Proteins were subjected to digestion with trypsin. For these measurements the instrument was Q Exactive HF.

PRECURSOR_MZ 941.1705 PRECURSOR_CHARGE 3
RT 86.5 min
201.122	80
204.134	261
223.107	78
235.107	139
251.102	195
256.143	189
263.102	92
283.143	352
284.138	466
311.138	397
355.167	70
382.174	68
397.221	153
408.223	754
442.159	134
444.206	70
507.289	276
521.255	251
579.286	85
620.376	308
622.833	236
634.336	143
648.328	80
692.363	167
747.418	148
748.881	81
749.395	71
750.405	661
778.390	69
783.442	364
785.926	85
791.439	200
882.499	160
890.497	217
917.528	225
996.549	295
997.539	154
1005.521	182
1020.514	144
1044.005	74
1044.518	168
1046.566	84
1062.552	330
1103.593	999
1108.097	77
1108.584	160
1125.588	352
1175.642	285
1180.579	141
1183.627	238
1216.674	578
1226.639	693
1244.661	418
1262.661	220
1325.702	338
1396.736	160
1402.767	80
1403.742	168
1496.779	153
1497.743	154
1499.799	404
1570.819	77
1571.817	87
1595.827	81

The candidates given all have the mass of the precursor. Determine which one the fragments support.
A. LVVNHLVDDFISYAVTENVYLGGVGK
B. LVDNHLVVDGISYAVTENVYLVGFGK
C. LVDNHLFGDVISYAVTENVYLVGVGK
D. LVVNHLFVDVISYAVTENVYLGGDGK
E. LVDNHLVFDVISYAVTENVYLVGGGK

B, that is, LVDNHLVVDGISYAVTENVYLVGFGK. The b and y ions that match come to 3 for A, 22 for B, 4 for C, 4 for D and 4 for E.

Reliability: probable, 90%
Peak assignments: 201.122 -> IS internal, 204.134 -> y2, 223.107 -> SY-CO internal, 235.107 -> YA internal, 251.102 -> SY internal, 408.223 -> y4, 444.206 -> VTEN internal, 507.289 -> y5, 579.286 -> b5, 620.376 -> y6, 622.833 -> b12-H2O++, 692.363 -> b6, 748.881 -> b14++, 783.442 -> y7, 791.439 -> b7, 882.499 -> y8, 890.497 -> b8, 996.549 -> y9, 1005.521 -> b9, 1062.552 -> b10, 1108.584 -> y10-NH3, 1125.588 -> y10, 1175.642 -> b11, 1226.639 -> y11, 1244.661 -> b12-H2O, 1262.661 -> b12, 1325.702 -> y12, 1396.736 -> y13, 1496.779 -> b14, 1595.827 -> b15